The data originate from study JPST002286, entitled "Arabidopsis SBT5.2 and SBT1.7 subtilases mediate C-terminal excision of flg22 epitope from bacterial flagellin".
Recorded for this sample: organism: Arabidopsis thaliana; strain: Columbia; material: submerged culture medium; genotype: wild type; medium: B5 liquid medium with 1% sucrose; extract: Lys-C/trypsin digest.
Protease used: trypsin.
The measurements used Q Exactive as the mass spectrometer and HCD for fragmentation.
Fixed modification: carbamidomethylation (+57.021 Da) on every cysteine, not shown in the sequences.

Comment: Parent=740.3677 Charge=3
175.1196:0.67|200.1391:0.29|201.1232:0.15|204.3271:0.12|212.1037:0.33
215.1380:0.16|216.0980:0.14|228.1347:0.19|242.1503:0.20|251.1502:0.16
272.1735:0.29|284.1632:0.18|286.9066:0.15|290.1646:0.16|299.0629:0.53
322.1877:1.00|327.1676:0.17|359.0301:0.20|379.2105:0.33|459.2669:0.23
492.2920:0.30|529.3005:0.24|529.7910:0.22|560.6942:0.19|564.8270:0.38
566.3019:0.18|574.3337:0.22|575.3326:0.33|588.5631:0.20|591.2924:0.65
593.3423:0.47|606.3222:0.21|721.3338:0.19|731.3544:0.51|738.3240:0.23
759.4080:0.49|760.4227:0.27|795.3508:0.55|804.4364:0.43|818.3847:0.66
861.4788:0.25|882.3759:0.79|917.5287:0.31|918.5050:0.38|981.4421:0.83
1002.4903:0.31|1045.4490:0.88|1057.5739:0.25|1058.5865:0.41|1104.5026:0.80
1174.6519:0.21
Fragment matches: 175.1196 -> y1 +R, 322.1877 -> y2 +F, 591.2924 -> y5 +GPD, 738.3240 -> y6 +M[Oxidation], 795.3508 -> y7 +G, 882.3759 -> y8 +S, 1045.4490 -> y9 +Y, 242.1503 -> b2 +IQ, 379.2105 -> b3 +H, 492.2920 -> b4 +L, 593.3423 -> b5 +T, 804.4364 -> b7 +PN, 917.5287 -> b8 +I, 459.2669 -> b8^2, 1174.6519 -> b11 +GTV, 731.3544 -> y7-CH4SO, 818.3847 -> y8-CH4SO, 981.4421 -> y9-CH4SO, 575.3326 -> b5-H2O, 1057.5739 -> b10-H2O, 529.3005 -> b10-H2O^2, 529.7910 -> b10-NH3^2, 200.1391 -> int(NI-CO), 201.1232 -> int(TV), 212.1037 -> int(PN), 215.1380 -> int(LT), 228.1347 -> int(NI), 251.1502 -> int(HL)
ID: IQHLTPNIGTVYSGM[Oxidation]GPDFR
P(correct): 99%
Modifications: oxidation on M15 | Molecular formula: C98H151N27O30S | Cleavages seen: 13 of 19 | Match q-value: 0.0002 | From protein: Proteasome subunit alpha type-2-B (PAB2, Q8L4A7) | Precursor neutral mass: 2218.081 Da